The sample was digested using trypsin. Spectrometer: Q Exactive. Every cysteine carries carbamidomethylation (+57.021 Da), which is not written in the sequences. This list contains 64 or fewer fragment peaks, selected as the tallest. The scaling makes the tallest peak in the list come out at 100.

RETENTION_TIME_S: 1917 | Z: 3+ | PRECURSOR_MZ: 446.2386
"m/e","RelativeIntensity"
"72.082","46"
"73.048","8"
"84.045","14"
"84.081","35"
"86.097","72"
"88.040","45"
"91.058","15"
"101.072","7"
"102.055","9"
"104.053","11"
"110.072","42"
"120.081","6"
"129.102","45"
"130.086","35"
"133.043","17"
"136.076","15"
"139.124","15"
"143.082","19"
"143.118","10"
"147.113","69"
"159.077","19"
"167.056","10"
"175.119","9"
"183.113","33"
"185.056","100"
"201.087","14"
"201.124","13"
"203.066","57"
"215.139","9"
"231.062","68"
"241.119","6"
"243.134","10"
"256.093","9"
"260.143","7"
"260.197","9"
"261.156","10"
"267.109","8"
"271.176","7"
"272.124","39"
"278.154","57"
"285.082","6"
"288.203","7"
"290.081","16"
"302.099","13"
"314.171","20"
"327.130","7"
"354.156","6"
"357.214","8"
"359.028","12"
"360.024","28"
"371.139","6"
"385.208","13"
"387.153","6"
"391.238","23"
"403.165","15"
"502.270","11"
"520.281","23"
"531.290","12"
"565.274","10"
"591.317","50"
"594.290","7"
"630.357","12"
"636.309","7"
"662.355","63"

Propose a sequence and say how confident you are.
HEIGQAAVNELR - 0.85

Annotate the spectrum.
86.097 imm L/I, 591.317 y11-H2O^2, 72.082 imm V, 110.072 imm H, 84.045 imm E-H2O, 531.290 y4, 630.357 y5, 565.274 b5, 102.055 imm E, 175.119 y1, 267.109 b2, 271.176 y2-NH3, 636.309 b6, 288.203 y2, 101.072 imm Q

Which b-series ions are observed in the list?
b2, b5 and b6.

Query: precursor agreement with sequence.
The mass error is +3.3 ppm, as the calculated m/z is 446.2371.

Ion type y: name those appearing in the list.
y1, y2, y4 and y5.